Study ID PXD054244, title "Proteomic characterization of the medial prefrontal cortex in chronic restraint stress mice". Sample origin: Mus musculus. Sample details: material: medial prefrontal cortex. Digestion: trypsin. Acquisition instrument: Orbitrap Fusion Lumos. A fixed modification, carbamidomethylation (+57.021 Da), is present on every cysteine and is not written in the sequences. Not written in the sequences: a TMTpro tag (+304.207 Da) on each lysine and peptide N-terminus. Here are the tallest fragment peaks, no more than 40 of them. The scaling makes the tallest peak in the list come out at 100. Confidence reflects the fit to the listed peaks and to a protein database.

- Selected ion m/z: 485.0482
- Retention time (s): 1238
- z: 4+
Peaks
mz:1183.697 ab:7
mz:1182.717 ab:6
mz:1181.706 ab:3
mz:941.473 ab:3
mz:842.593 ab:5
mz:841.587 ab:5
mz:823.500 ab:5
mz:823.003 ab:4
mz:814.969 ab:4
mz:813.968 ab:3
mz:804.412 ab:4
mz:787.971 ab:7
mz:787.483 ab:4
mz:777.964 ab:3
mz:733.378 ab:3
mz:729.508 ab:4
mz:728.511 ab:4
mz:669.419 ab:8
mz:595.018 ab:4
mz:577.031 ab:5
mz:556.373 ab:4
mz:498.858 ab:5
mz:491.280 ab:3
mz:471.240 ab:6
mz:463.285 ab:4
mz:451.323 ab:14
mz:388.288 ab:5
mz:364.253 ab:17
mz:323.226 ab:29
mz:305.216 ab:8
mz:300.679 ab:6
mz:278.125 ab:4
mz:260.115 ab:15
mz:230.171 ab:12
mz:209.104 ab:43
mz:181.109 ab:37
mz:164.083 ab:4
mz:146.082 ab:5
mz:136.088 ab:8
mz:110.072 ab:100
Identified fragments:
imm. H	110.072
y1	451.323
whole tag	305.216
y6²⁺	669.419
b3²⁺	300.679
b6²⁺	471.240
y3²⁺	498.858
y4²⁺	556.373
b6	941.473
Proposed peptide: HASPEDIKK, probability 99%
PTMs: only the fixed ones | Formula: C68[13C]21H148N16[15N]6O24 | Monoisotopic mass: 1936.1563 Da | Error: +3.8 ppm | Intensity explained: 37% | Backbone bonds with an ion: 4 of 8 | Neutral mass: 1936.164 Da | Stretches of unproven order: H1-S3, P4-E5, I7-K8